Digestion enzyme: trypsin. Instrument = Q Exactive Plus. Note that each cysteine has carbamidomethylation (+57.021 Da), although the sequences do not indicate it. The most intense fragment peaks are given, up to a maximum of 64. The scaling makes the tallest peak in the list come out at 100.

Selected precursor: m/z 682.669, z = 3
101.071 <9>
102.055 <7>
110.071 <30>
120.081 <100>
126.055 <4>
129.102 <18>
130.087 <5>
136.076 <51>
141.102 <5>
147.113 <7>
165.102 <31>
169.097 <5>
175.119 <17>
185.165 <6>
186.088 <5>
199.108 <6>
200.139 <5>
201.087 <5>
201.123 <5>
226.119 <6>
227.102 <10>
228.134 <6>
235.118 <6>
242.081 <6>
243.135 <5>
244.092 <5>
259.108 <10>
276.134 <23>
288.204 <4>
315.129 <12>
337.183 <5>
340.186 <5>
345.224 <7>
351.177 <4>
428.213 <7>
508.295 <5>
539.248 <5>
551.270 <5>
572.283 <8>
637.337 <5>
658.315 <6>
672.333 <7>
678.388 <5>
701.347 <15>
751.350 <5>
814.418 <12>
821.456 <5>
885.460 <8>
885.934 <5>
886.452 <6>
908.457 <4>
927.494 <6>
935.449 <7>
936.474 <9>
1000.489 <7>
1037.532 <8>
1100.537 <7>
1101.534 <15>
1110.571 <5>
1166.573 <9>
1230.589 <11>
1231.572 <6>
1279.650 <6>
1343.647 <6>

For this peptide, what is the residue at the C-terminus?
Arginine (R).

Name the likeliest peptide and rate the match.
FQAENLLETDALEHM(ox)LR (99%)

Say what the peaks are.
175.119 y1; 288.204 y2; 701.347 y5; 351.177 y5(2+); 814.418 y6; 885.460 y7; 1000.489 y8; 1101.534 y9; 551.270 y9(2+); 1230.589 y10; 1343.647 y11; 672.333 y11(2+); 885.934 y15(2+); 276.134 b2; 508.295 y4-CH4SO; 637.337 y5-CH4SO; 821.456 y7-CH4SO; 1037.532 y9-CH4SO; 1166.573 y10-CH4SO; 259.108 b2-NH3; 200.139 internal-NL-CO; 201.087 internal-AE; 228.134 internal-NL; 243.135 internal-LE; 244.092 internal-EN; 315.129 internal-AEN; 428.213 internal-AENL; 101.071 immonium Q; 102.055 immonium E; 110.071 immonium H; 120.081 immonium F

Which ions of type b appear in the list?
b2.

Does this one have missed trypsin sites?
No missed cleavages.